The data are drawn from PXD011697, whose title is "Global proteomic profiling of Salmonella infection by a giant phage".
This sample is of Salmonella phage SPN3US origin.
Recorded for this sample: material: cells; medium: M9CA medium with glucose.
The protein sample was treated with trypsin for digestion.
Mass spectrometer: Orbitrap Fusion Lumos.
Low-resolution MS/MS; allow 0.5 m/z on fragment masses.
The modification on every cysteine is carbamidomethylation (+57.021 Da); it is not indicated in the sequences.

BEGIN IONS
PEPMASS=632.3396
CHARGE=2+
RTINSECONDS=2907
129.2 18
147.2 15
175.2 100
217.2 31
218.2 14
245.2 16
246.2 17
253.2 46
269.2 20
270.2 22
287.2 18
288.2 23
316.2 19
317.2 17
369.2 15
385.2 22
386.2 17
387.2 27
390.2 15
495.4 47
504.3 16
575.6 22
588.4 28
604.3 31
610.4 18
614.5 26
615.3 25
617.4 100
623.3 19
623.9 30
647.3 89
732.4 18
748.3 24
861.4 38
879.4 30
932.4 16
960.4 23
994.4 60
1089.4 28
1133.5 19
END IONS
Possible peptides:
- IRDFDTLVER [99%]
Theoretical neutral mass: 1262.6619 Da | Mass error: +2.2 ppm | From protein: Uncharacterized protein (SPN3US_0221, G5DEW4)
Assigned peaks:
617.4 y5
175.2 y1
647.3 b5
994.4 y8
253.2 b2-NH3
861.4 b7
879.4 y7
1089.4 b9
748.3 b6
960.4 b8
270.2 b2
385.2 b3
623.3 precursor-H2O++
1133.5 y9-NH3
287.2 y2-NH3
732.4 y6
504.3 a4